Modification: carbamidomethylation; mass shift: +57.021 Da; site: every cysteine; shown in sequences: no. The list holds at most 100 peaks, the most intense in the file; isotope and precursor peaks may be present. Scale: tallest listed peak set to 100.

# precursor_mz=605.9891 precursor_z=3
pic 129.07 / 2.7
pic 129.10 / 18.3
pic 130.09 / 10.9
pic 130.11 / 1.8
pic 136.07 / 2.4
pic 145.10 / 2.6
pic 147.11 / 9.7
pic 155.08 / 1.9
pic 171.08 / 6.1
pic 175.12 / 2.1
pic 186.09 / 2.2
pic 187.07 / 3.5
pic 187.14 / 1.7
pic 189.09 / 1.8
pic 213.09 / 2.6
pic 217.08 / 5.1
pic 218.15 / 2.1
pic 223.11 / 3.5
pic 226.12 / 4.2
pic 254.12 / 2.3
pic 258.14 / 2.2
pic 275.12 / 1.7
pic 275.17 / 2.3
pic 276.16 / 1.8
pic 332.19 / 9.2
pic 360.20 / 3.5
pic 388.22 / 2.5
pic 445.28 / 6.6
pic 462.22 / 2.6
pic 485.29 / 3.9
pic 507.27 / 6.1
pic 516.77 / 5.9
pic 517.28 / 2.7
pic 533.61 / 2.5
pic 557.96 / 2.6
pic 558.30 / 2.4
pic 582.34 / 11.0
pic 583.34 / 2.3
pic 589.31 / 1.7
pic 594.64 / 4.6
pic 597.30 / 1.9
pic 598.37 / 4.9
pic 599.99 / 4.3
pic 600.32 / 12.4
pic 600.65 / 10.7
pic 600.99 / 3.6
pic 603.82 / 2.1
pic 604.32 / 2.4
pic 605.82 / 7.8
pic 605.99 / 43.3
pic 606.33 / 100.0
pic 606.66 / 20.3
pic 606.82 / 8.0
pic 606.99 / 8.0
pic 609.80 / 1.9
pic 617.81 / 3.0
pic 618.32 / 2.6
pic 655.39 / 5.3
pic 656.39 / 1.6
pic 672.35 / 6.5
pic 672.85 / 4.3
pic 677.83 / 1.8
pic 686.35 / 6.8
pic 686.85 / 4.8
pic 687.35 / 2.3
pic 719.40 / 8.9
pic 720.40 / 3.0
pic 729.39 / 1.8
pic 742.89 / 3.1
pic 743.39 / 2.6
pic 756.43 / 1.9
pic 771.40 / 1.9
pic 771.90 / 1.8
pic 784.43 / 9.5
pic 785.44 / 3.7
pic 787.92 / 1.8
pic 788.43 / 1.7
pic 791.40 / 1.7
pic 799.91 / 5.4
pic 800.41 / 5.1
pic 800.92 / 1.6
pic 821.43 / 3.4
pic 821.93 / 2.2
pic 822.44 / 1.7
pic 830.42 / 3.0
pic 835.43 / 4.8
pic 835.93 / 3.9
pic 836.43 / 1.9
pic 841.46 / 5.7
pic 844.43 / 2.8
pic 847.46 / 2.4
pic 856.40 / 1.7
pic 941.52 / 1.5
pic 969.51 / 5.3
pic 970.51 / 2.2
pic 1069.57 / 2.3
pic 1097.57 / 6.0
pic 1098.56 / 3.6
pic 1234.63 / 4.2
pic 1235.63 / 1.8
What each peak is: y1+ 147.11, y2+ 218.15, y3+ 275.17, y4+ 332.19, y5+ 445.28, y6+ 582.34, y7+ 719.40, y7++ 360.20, y8+ 847.46, y10++ 516.77, y12++ 609.80, b4+ 485.29, b5+ 598.37, b6+ 655.39, b7+ 784.43, b8+ 841.46, b9+ 969.51, b10+ 1097.57, b11+ 1234.63, b11++ 617.81, b12++ 686.35, b13++ 742.89, b14++ 771.40, b15++ 799.91, b16++ 835.43, y1-H2O+ 129.10, y1-NH3+ 130.09, y3-NH3+ 258.14, y8-NH3+ 830.42, b2-NH3+ 254.12, b12-NH3++ 677.83, b15-NH3++ 791.40, a9+ 941.52, a10+ 1069.57, prec-H2O+++ 599.99, prec-NH3+++ 600.32, prec+++ 605.99, int GA 129.07, int GQ 186.09, int GE 187.07, int HH 275.12, y1-H2O+ iso1 130.11, y10++ iso1 517.28, y6+ iso1 583.34, prec-NH3+++ iso1 600.65, prec-NH3+++ iso2 600.99, b11++ iso1 618.32, b6+ iso1 656.39, b12++ iso1 686.85, b12++ iso2 687.35, y7+ iso1 720.40, b13++ iso1 743.39, b14++ iso1 771.90, b7+ iso1 785.44, b15++ iso1 800.41, b15++ iso2 800.92, b16++ iso1 835.93, b16++ iso2 836.43, b9+ iso1 970.51, b11+ iso1 1235.63
Candidate peptides:
1. NRLTIGEGQQHHLGGAK 99%
Mods: none | Explained intensity: 56% | From protein: Fibrinogen gamma chain (FGG, P02679) | Taxon: Homo sapiens | Observed mass: 1814.945 Da | Termini: one end was not made by the enzyme

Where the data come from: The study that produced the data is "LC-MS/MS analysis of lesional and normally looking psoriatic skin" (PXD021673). Derived from Homo sapiens. Punch biopsies homogenised in liquid nitrogen, SDC lysis with TCEP/chloroacetamide, trypsin digestion, SDB-RPS StageTip cleanup; nano-LC on C18 column (55 min gradient), Q Exactive Plus DDA with HCD, label-free MaxQuant quantification. Digestion: trypsin. Ions fragmented via HCD.